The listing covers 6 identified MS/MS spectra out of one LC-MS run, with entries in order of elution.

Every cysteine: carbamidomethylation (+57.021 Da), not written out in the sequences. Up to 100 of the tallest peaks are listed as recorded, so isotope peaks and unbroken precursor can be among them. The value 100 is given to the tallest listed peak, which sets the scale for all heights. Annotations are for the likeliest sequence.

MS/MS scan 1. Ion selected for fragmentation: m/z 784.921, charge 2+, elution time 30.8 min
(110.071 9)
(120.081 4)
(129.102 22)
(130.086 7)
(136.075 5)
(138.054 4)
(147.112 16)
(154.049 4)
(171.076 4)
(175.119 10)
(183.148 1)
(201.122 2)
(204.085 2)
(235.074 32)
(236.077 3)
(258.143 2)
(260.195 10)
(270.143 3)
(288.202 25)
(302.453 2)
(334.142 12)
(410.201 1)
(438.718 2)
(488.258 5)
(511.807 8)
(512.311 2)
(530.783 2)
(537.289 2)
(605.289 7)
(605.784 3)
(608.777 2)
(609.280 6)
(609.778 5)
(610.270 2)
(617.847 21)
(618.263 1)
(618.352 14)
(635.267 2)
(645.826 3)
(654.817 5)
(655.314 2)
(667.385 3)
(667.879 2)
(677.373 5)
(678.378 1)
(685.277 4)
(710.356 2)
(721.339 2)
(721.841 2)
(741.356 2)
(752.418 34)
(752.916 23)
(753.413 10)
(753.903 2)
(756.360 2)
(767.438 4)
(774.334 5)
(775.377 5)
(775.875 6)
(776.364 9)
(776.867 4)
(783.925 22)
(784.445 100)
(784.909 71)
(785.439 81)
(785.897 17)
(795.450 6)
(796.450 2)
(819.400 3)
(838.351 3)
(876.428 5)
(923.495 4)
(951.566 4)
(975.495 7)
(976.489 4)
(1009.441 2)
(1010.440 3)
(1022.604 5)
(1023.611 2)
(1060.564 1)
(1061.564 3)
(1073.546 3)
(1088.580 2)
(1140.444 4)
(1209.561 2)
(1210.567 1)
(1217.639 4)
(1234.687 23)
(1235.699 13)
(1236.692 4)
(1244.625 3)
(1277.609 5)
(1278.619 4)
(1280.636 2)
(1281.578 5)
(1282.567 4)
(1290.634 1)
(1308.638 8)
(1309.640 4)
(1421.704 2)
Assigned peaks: 129.10 = y1-H2O, 130.09 = y1-NH3, 147.11 = y1, 171.08 = b2-CH4SO, 235.07 = b2, 236.08 = b2 13C, 260.20 = y2, 270.14 = b3-CH4SO, 334.14 = b3, 511.81 = y9++, 512.31 = y9++ 13C, 605.29 = b11++, 617.85 = y11++, 618.35 = y11++ 13C, 654.82 = b12++, 655.31 = b12++ 13C, 667.39 = y12++, 752.42 = parent-CH4SO++, 752.92 = parent-CH4SO++ 13C, 753.41 = parent-CH4SO++ 13C2, 951.57 = y8, 1022.60 = y9, 1023.61 = y9 13C, 1209.56 = b11, 1210.57 = b11 13C, 1234.69 = y11, 1235.70 = y11 13C, 1280.64 = a12, 1290.63 = b12-H2O, 1308.64 = b12, 1309.64 = b12 13C, 1421.70 = b13
Proposed peptide: SM[+15.9949]VPDAPRNPQVIK via the M+1 peak, probability 0.99
PTMs: oxidation on M2
Chemical formula: C67H114N20O21S
Intensity explained: 36%
Measured neutral mass: 1567.827 Da (M+1 peak)

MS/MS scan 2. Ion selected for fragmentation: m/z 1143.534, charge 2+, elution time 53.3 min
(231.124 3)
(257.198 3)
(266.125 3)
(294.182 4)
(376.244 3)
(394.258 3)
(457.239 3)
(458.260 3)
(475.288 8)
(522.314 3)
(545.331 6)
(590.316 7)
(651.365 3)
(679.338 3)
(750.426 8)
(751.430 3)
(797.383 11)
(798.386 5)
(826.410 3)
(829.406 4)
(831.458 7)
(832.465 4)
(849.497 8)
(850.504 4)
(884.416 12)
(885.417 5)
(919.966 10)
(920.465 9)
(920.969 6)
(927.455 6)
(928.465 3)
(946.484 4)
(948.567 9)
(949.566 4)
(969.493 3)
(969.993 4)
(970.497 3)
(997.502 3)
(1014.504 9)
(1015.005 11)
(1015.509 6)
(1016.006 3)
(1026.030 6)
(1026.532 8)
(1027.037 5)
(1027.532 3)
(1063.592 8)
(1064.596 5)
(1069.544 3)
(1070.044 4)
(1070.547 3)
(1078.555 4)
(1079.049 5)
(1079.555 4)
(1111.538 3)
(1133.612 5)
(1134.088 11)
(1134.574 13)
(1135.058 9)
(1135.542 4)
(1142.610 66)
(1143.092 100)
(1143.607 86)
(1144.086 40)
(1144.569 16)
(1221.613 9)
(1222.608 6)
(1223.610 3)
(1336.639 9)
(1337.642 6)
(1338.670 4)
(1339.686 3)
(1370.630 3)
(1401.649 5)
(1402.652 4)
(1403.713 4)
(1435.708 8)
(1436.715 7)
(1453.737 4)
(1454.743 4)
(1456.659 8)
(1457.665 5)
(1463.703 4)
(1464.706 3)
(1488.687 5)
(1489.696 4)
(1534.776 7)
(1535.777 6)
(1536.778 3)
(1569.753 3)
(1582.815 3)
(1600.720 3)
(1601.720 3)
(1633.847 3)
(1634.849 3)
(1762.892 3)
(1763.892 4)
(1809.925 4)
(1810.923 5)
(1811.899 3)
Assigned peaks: 294.18 = y2, 457.24 = y3, 797.38 = y6, 798.39 = y6 13C, 829.41 = b8, 884.42 = y7, 885.42 = y7 13C, 997.50 = y8, 1111.54 = y9, 1401.65 = b13, 1402.65 = b13 13C, 1456.66 = y12, 1457.67 = y12 13C, 1488.69 = b14, 1489.70 = b14 13C, 1569.75 = y13
Proposed peptide: KESAGNEISEENISPNEYFK via the M+1 peak, probability 0.99
PTMs: none
Chemical formula: C98H149N25O38
Intensity explained: 11%
Source protein: Lysine--tRNA ligase (100114247, A0A7M7IQY8)
Measured neutral mass: 2285.053 Da (M+1 peak)

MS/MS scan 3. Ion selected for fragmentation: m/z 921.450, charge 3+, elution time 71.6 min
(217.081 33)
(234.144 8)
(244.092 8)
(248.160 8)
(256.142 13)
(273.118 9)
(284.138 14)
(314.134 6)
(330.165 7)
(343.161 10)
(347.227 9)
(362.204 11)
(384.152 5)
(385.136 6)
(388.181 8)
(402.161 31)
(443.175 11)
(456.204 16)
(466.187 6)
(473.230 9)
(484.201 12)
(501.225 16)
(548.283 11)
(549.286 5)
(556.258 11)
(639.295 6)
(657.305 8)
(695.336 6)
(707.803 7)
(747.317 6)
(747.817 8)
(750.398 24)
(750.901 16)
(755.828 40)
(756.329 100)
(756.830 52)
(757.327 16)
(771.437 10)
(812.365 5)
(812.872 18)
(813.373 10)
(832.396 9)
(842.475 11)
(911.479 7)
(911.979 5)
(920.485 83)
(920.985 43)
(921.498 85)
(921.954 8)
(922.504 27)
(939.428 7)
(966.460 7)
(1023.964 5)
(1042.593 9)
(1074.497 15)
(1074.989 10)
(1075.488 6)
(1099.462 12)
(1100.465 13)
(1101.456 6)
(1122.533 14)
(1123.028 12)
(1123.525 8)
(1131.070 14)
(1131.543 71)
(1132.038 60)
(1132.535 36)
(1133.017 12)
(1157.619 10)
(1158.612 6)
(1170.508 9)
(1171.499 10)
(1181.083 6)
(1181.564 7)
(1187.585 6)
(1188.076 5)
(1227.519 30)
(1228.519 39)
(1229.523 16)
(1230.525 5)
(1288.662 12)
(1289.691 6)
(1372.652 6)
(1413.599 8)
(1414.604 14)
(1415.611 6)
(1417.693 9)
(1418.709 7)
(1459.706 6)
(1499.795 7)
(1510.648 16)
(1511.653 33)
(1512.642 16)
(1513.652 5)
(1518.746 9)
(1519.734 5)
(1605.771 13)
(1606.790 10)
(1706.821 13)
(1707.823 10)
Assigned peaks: 234.14 = y2, 273.12 = b3, 314.13 = internal-PTD, 343.16 = internal-NEV, 347.23 = y3, 384.15 = b4-H2O, 385.14 = b4-NH3, 402.16 = b4, 443.18 = internal-PTDE, 484.20 = b5-NH3, 501.23 = b5, 556.26 = internal-PTDEL, 657.31 = internal-PTDELT, 771.44 = y7, 842.48 = y8, 966.46 = y18-NH3++, 1023.96 = y19-NH3++, 1042.59 = y10, 1074.50 = y20-NH3++, 1074.99 = y20-NH3++ 13C, 1075.49 = y20-NH3++ 13C2, 1122.53 = y21-H2O++, 1123.03 = y21-H2O++ 13C, 1123.53 = y21-H2O++ 13C2, 1131.54 = y21++, 1132.04 = y21++ 13C, 1132.54 = y21++ 13C2, 1157.62 = y11, 1181.08 = y22++, 1227.52 = b12-NH3, 1228.52 = b12-NH3 13C, 1229.52 = b12-NH3 13C2, 1230.53 = b12-NH3 13C3, 1288.66 = y12, 1417.69 = y13, 1518.75 = y14, 1605.77 = y15, 1706.82 = y16, 1707.82 = y16 13C
Proposed peptide: TGNEVPTDELTSTEMDSLASSHIISK, probability 0.90
PTMs: none
Chemical formula: C114H188N30O47S
Intensity explained: 37%
Measured neutral mass: 2761.328 Da

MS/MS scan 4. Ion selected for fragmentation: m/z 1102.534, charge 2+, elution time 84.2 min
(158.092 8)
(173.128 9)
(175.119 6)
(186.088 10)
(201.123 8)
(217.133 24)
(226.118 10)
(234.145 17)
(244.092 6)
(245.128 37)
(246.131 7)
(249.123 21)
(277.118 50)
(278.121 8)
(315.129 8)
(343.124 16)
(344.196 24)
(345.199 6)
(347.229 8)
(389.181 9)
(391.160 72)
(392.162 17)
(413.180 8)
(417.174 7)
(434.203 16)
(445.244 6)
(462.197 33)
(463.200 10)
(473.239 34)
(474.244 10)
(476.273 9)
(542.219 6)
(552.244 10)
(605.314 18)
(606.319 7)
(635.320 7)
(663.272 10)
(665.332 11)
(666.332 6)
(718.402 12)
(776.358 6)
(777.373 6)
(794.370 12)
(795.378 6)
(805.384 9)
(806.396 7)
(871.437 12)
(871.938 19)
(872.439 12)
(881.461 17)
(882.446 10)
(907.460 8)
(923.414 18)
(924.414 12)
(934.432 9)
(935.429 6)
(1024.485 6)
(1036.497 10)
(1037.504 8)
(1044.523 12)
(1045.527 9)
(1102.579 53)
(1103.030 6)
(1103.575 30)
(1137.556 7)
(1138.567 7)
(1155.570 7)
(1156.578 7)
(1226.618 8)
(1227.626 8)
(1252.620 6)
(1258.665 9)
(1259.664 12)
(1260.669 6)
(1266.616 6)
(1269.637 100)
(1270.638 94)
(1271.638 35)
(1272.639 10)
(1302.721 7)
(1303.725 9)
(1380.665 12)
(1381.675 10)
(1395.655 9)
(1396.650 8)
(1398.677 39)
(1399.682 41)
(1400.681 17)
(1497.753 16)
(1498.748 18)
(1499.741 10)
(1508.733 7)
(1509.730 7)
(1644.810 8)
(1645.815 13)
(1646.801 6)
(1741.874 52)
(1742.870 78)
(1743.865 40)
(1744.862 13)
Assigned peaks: 158.09 = internal-NA-CO, 173.13 = internal-IS-CO, 186.09 = internal-NA, 201.12 = internal-IS, 217.13 = internal-PF-CO, 226.12 = internal-PQ, 234.15 = y2, 244.09 = internal-EN, 245.13 = internal-PF, 246.13 = internal-PF 13C, 249.12 = a2, 277.12 = b2, 278.12 = b2 13C, 315.13 = internal-ENA, 344.20 = internal-PFV, 345.20 = internal-PFV 13C, 347.23 = y3, 389.18 = internal-PQY, 391.16 = b3, 392.16 = b3 13C, 434.20 = a4, 462.20 = b4, 463.20 = b4 13C, 473.24 = internal-PFVE, 474.24 = internal-PFVE 13C, 476.27 = y4, 542.22 = b5-NH3, 552.24 = internal-PQYY, 605.31 = y5, 606.32 = y5 13C, 635.32 = y10++, 665.33 = internal-PQYYI, 666.33 = internal-PQYYI 13C, 718.40 = y6, 794.37 = internal-PQYYIE, 795.38 = internal-PQYYIE 13C, 805.38 = b7, 871.44 = y14++, 871.94 = y14++ 13C, 872.44 = y14++ 13C2, 881.46 = y7, 934.43 = b8, 935.43 = b8 13C, 1044.52 = y8, 1045.53 = y8 13C, 1252.62 = y10-NH3, 1269.64 = y10, 1270.64 = y10 13C, 1271.64 = y10 13C2, 1272.64 = y10 13C3, 1380.67 = y11-H2O, 1381.68 = y11-H2O 13C, 1398.68 = y11, 1399.68 = y11 13C, 1400.68 = y11 13C2, 1497.75 = y12, 1498.75 = y12 13C, 1499.74 = y12 13C2, 1644.81 = y13, 1645.82 = y13 13C, 1741.87 = y14, 1742.87 = y14 13C, 1743.87 = y14 13C2, 1744.86 = y14 13C3
Proposed peptide: FENAPFVEPQYYIEEISK via the M+1 peak, probability 0.99
PTMs: none
Chemical formula: C104H147N21O32
Intensity explained: 78%
Measured neutral mass: 2203.053 Da (M+1 peak)

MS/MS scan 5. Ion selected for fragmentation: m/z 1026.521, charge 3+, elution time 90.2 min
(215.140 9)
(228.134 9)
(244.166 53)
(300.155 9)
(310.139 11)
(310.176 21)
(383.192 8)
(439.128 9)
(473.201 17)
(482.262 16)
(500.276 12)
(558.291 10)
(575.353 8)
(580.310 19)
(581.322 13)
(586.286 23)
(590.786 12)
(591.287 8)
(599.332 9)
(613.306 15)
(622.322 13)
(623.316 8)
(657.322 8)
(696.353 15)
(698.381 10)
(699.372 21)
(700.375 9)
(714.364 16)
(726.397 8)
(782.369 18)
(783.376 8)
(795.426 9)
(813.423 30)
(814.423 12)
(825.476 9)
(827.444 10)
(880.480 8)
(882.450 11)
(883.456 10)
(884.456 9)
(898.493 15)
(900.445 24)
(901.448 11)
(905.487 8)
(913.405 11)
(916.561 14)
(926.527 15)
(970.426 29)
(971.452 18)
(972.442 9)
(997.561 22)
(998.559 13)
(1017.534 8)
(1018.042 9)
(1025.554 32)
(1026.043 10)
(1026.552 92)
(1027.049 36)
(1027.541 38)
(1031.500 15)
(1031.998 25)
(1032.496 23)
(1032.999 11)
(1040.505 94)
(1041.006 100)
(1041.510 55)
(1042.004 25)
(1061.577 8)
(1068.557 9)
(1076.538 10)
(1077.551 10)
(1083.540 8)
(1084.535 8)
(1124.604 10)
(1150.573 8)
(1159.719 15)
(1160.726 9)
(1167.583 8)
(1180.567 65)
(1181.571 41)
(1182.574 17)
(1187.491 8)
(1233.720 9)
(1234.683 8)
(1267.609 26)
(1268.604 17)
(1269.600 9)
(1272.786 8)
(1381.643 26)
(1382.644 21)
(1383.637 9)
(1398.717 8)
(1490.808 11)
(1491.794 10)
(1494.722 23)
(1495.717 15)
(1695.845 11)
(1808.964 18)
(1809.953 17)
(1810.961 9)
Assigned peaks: 228.13 = internal-LN, 300.16 = b3, 310.14 = internal-PPD, 310.18 = y2, 473.20 = internal-PPDY, 482.26 = b5-H2O, 500.28 = b5, 580.31 = y5, 581.32 = b6-H2O, 586.29 = internal-PPDYI, 590.79 = y11++, 591.29 = y11++ 13C, 599.33 = b6, 696.35 = b7-H2O, 699.37 = internal-PPDYIL, 700.38 = internal-PPDYIL 13C, 714.36 = b7, 782.37 = y7, 783.38 = y7 13C, 795.43 = b8-H2O, 813.42 = b8, 814.42 = b8 13C, 913.41 = y8, 926.53 = b9, 970.43 = y9, 997.56 = b10, 998.56 = b10 13C, 1031.50 = y19-H2O++, 1032.00 = y19-NH3++, 1032.50 = y19-NH3++ 13C, 1033.00 = y19-NH3++ 13C2, 1040.51 = y19++, 1041.01 = y19++ 13C, 1041.51 = y19++ 13C2, 1042.00 = y19++ 13C3, 1180.57 = y11, 1181.57 = y11 13C, 1182.57 = y11 13C2, 1267.61 = y12, 1268.60 = y12 13C, 1269.60 = y12 13C2, 1381.64 = y13, 1382.64 = y13 13C, 1383.64 = y13 13C2, 1494.72 = y14, 1495.72 = y14 13C
Proposed peptide: EAVSLVDVLAPPDYILNSPLGMSDGNVYK via the M+1 peak, probability 0.99
PTMs: none
Chemical formula: C138H218N32O45S
Intensity explained: 57%
Measured neutral mass: 3076.541 Da (M+1 peak)

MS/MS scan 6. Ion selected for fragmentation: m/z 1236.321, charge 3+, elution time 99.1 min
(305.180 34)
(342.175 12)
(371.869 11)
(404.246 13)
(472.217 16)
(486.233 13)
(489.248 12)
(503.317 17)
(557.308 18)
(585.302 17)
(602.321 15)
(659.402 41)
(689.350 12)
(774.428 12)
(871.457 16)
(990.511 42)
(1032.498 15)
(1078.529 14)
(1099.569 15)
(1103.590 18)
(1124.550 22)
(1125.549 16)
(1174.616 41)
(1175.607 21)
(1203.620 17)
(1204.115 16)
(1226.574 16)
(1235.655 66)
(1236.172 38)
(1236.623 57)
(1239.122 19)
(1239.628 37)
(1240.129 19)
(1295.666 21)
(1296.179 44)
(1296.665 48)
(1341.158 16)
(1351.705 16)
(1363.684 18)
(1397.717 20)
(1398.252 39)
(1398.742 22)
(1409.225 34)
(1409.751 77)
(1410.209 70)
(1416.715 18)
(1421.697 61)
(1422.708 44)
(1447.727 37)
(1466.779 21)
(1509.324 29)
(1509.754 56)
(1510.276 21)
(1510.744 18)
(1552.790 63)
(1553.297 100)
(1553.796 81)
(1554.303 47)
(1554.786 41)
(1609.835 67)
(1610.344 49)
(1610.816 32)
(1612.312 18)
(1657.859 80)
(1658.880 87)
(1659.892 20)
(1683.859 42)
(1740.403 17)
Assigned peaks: 305.18 = y3, 342.18 = b4, 404.25 = y4, 472.22 = b5-NH3, 489.25 = b5, 503.32 = y5, 585.30 = b6-NH3, 602.32 = b6, 659.40 = y7, 689.35 = b7, 774.43 = y8, 871.46 = b9-H2O, 990.51 = y10, 1099.57 = b11-NH3, 1103.59 = y11, 1174.62 = y12, 1203.62 = y22++, 1204.12 = y22++ 13C, 1239.12 = y23++, 1239.63 = y23++ 13C, 1240.13 = y23++ 13C2, 1295.67 = y24++, 1409.23 = y26++, 1447.73 = y14, 1466.78 = b27++, 1509.32 = y28++, 1552.79 = b29++, 1553.30 = b29++ 13C, 1553.80 = b29++ 13C2, 1554.30 = b29++ 13C3, 1657.86 = y16
Proposed peptide: GAVNFLSSINILATNEFEKPICIALSEDGVVVSAK via the M+1 peak, probability 0.95
PTMs: only the fixed ones
Chemical formula: C165H269N41O53S
Intensity explained: 43%
Source protein: Dolichyl-diphosphooligosaccharide--protein glycosyltransferase subunit 2 (A0A7M7G6W1)
Measured neutral mass: 3705.941 Da (M+1 peak)

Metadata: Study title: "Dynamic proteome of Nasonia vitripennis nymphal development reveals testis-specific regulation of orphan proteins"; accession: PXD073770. The sample was taken from Nasonia vitripennis. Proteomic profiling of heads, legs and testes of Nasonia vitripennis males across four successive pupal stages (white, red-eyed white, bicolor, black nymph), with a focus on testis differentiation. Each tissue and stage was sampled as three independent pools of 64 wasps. Protein cleavage by trypsin. Source instrument: Q Exactive HF.